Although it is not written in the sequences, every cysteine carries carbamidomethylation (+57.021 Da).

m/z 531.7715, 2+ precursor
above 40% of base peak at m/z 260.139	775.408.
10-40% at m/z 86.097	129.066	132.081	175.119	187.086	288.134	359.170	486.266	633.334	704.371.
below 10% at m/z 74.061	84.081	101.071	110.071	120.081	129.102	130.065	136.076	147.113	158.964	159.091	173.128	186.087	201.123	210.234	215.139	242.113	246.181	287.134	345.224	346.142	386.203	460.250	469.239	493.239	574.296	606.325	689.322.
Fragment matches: 175.119 y1, 486.266 y4, 633.334 y5, 704.371 y6, 775.408 y7, 288.134 b2, 359.170 b3, 469.239 y4-NH3, 74.061 a1, 260.139 a2, 120.081 immonium F, 159.091 immonium W
Peptide call: TWAAFPVDR
Assignment confidence: 99%
Runners-up: none close
PTMs: none | Formula: C50H71N13O13 | Error: -0.9 ppm | Intensity explained: 63% | Bond coverage: 5 of 8 | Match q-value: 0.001 | Organism: Candidatus Nitrosocaldus | Precursor neutral mass: 1061.528 Da | Cleavage: one end was not made by the enzyme

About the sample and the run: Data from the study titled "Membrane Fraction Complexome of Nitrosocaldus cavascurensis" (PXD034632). Sample source (organism): Candidatus Nitrosocaldus cavascurensis. Recorded for this sample: material: cell membrane fraction; medium: freshwater medium with 1 mM ammonium chloride and 1 mM pyruvate; setting: bioreactor batch culture at 68 °C, pH 7.0; extract: n-dodecyl-beta-D-maltoside solubilized membrane proteins, blue-native PAGE gel bands. Digestion of the proteins employed trypsin. The mass spectrometer used for acquisition was Q Exactive HF. The peak lists were processed by MaxQuant, which moves fragments of known charge to their 1+ m/z.